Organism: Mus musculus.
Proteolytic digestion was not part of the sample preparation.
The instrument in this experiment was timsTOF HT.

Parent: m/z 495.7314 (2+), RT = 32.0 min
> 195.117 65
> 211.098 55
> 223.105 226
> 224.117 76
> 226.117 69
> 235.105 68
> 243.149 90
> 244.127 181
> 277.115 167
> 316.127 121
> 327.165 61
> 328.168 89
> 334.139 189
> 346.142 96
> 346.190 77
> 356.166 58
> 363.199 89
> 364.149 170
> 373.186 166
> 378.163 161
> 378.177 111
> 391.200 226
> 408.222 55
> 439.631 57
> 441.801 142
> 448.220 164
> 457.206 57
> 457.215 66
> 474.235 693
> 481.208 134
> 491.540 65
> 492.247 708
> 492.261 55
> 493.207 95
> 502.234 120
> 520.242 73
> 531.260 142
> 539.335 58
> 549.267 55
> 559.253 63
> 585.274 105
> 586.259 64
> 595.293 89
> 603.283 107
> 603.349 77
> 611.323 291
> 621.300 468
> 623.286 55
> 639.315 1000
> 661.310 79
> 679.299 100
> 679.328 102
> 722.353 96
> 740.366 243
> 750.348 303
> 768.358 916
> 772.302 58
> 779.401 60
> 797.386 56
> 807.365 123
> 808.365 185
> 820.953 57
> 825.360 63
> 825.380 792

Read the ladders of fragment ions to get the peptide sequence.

Given a precursor m/z of 495.7314 and a charge of 2+, the neutral mass equals 989.448 Da.

b ladder as read from the N-terminus, with a proton (1.007) as the base:
b2 244.127: +243.120 = possibly D + K, or G + W, or R + S
b3 391.200: +147.073 = F
b4 492.247: +101.047 = T
b5 639.315: +147.068 = F
b6 768.358: +129.043 = E
b7 825.380: +57.022 = G
Spacing between the final b ion and MH+ minus water: 147.06 = F

The steps fix <243.120>FTFEGF, where a mass stands for residues that they leave open.

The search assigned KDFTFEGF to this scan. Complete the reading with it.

The gap of 243.120 is KD, calculated 243.122.
Whole peptide: calculated 989.449 Da, measured 989.448.

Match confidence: 0.98
Fragment annotation:
- 223.105: y2 +GF
- 244.127: b2 +KD
- 391.200: b3 +F
- 492.247: b4 +T
- 639.315: b5 +F
- 768.358: b6 +E
- 825.380: b7 +G
- 334.139: y3-18
- 481.208: y4-18
- 226.117: b2-18
- 373.186: b3-18
- 474.235: b4-18
- 621.300: b5-18
- 750.348: b6-18
- 807.365: b7-18
- 363.199: a3
- 611.323: a5
- 740.366: a6
- 797.386: a7
- 346.142: internal-DFT-18
- 364.149: internal-DFT